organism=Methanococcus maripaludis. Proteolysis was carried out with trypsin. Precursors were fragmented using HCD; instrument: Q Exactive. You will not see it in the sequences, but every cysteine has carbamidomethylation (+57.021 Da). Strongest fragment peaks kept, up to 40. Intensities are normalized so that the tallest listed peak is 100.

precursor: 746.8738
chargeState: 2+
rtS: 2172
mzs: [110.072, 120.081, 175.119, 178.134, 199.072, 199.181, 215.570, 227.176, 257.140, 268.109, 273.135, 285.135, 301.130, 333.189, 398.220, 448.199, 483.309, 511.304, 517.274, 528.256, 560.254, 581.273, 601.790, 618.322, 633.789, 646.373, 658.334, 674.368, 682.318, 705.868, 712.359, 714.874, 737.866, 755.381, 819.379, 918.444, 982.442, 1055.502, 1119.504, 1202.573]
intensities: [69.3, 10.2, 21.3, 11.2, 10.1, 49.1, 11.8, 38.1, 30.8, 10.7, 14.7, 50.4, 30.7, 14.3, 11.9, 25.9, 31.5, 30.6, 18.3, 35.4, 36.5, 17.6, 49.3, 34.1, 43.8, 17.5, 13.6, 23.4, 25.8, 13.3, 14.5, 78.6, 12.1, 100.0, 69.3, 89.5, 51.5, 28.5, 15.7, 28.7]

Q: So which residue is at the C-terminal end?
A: Arginine (R).

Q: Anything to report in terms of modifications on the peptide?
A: Modified: yes (oxidation on M10).

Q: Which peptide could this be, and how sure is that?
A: IIFHYHTGTM(+15.99)TR
How sure: 99%

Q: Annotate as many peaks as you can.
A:
imm H	110.072
imm F	120.081
y1	175.119
a2	199.181
b2	227.176
internal-IFH	398.220
internal-FHY	448.199
a4	483.309
b4	511.304
y5-CH4SO	517.274
y9-CH4SO^2	528.256
y9^2	560.254
y5	581.273
y10-CH4SO^2	601.790
y6-CH4SO	618.322
y10^2	633.789
a5	646.373
b5	674.368
y6	682.318
parent-CH4SO^2	714.874
parent-H2O^2	737.866
y7-CH4SO	755.381
y7	819.379
y8-CH4SO	918.444
y8	982.442
y9-CH4SO	1055.502
y9	1119.504
y10-CH4SO	1202.573

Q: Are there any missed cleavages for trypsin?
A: Zero missed sites.

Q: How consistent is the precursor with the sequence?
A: Computed m/z 746.8719, giving +2.5 ppm error.

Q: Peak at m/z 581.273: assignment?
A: m/z 581.273 represents y5, namely the last 5 residues (GTMTR), charge 1+.